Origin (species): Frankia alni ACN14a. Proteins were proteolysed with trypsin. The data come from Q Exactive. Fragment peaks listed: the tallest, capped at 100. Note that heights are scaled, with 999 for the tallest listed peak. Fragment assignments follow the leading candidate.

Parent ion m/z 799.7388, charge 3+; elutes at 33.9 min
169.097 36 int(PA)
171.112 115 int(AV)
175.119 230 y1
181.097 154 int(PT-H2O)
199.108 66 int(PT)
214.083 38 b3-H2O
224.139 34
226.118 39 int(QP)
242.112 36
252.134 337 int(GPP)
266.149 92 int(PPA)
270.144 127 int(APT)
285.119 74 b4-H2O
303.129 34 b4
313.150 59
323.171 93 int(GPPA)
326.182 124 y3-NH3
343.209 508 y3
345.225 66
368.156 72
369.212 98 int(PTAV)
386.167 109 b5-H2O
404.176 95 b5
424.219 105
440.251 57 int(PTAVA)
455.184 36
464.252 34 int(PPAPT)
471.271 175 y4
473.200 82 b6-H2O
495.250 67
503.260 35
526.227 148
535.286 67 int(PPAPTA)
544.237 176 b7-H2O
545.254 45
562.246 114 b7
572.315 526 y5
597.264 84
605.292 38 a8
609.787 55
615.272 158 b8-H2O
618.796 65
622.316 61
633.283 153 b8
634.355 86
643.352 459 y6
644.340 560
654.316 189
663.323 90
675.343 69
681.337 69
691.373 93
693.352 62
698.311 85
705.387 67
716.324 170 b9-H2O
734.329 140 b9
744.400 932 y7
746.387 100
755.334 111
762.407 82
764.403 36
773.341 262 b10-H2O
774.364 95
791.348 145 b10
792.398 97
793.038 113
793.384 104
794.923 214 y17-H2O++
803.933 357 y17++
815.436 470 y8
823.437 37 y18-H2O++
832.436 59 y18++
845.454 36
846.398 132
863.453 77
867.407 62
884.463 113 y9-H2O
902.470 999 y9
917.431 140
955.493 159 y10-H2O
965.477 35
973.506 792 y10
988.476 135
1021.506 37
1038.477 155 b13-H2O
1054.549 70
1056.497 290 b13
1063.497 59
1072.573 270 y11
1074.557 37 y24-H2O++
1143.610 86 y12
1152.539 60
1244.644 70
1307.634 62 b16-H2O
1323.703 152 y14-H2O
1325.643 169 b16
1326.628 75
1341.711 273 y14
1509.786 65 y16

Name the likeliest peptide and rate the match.
SGSATSAATGPPAPTAVASATATQPAR
Probability: 99%
Alternatives: none close

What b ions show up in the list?
b4, b5, b7, b8, b9, b10, b13 and b16.